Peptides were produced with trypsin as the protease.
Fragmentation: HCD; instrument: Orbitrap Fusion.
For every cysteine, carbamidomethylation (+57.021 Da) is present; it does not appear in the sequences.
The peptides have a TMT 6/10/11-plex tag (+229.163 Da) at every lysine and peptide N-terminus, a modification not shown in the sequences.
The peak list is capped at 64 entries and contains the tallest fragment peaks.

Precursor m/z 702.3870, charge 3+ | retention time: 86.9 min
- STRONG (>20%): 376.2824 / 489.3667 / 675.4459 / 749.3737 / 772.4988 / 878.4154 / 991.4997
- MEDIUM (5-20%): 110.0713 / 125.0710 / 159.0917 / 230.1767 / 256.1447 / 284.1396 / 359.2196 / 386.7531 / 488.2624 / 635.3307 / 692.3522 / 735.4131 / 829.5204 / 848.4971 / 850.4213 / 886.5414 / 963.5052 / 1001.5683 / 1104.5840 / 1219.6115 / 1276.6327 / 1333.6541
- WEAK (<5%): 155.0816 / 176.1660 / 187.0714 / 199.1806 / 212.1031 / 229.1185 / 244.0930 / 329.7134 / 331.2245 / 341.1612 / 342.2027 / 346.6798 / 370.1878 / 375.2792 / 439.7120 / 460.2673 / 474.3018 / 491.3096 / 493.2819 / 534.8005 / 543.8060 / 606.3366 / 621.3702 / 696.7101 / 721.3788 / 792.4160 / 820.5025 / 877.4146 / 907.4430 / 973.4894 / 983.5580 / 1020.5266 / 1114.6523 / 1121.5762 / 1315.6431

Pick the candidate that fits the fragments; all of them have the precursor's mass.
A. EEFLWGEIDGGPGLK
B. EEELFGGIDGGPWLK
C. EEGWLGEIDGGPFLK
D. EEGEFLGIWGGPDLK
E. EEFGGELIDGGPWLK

Answer: E (EEFGGELIDGGPWLK). The b and y ion matches total 7 for A, 16 for B, 5 for C, 8 for D and 20 for E.

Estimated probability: 99%
Fragment assignments:
int. GP: 155.08
imm. W: 159.09
int. GE: 187.07
int. GGP: 212.10
int. ID: 229.12
int. GGE: 244.09
int. PW-CO: 256.14
int. PW: 284.14
y3-NH3++: 329.71
a1: 331.22
int. GPW: 341.16
int. LID: 342.20
b1: 359.22
y1: 376.28
y4++: 386.75
a2: 460.27
b2: 488.26
y2: 489.37
b3: 635.33
y3: 675.45
b4: 692.35
parent-NH3+++: 696.71
a5: 721.38
b5: 749.37
y4: 772.50
y5: 829.52
a6: 850.42
b6: 878.42
y6: 886.54
a7: 963.51
b7-H2O: 973.49
y7-H2O: 983.56
b7: 991.50
y7: 1001.57
b8: 1104.58
y8: 1114.65
b9: 1219.61
b10: 1276.63
b11-H2O: 1315.64
b11: 1333.65